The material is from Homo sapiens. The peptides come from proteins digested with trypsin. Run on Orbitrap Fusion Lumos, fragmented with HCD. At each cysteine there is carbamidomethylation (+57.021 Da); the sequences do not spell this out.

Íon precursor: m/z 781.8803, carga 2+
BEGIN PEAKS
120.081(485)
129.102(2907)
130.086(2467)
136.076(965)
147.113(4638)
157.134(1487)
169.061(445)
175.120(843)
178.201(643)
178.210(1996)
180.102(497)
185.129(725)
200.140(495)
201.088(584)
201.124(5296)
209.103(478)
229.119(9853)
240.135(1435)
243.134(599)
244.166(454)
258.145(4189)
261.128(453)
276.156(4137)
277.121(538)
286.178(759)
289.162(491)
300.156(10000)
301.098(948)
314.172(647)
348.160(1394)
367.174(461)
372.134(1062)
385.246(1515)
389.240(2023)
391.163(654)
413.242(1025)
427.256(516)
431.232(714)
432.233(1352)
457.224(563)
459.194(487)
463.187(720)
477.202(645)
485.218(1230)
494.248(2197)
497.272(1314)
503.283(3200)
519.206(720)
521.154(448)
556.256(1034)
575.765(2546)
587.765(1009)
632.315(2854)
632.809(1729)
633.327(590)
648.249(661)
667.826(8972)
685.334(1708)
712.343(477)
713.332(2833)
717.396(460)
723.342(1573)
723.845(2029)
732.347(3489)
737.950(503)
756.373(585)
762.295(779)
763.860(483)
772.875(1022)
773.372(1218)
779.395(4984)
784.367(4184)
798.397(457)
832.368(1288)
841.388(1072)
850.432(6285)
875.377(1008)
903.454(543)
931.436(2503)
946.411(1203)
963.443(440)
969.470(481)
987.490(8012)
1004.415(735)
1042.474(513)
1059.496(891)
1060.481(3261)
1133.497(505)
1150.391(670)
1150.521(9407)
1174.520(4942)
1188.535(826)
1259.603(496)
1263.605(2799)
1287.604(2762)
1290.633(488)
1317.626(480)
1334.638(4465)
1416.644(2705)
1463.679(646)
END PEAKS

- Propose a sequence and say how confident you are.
  1) VEAIM[+31.9898]HAFENLEK | fairly confident, 90%

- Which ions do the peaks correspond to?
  [(147.113, "y1"), (276.156, "y2"), (389.240, "y3"), (503.283, "y4"), (779.395, "y6"), (850.432, "y7"), (987.490, "y8"), (494.248, "y8 2+"), (1150.521, "y9"), (575.765, "y9 2+"), (1263.605, "y10"), (1334.638, "y11"), (667.826, "y11 2+"), (1463.679, "y12"), (732.347, "y12 2+"), (229.119, "b2"), (300.156, "b3"), (413.242, "b4"), (713.332, "b6"), (784.367, "b7"), (931.436, "b8"), (1060.481, "b9"), (1174.520, "b10"), (587.765, "b10 2+"), (1287.604, "b11"), (1416.644, "b12"), (129.102, "y1-H2O"), (130.086, "y1-NH3"), (258.145, "y2-H2O"), (1133.497, "y9-NH3"), (1317.626, "y11-NH3"), (723.342, "y12-H2O 2+"), (348.160, "b6-H2O 2+"), (1042.474, "b9-H2O"), (201.124, "a2"), (385.246, "a4"), (685.334, "a6"), (756.373, "a7"), (1259.603, "a11"), (772.875, "precursor-H2O 2+"), (773.372, "precursor-NH3 2+"), (157.134, "int. AI-CO"), (185.129, "int. AI"), (201.088, "int. EA"), (209.103, "int. HA"), (243.134, "int. LE"), (277.121, "int. IM[+31.9898]"), (301.098, "int. M[+31.9898]H"), (314.172, "int. EAI"), (372.134, "int. M[+31.9898]HA"), (391.163, "int. FEN"), (477.202, "int. EAIM[+31.9898]"), (485.218, "int. AIM[+31.9898]H"), (519.206, "int. M[+31.9898]HAF"), (120.081, "Imm-F"), (723.845, "y12-H2O 2+ iso1")]

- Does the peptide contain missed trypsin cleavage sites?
  Count: 0.

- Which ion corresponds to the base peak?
  Ion b3 is the peak at m/z 300.156: the first 3 residues (VEA), charge 1+.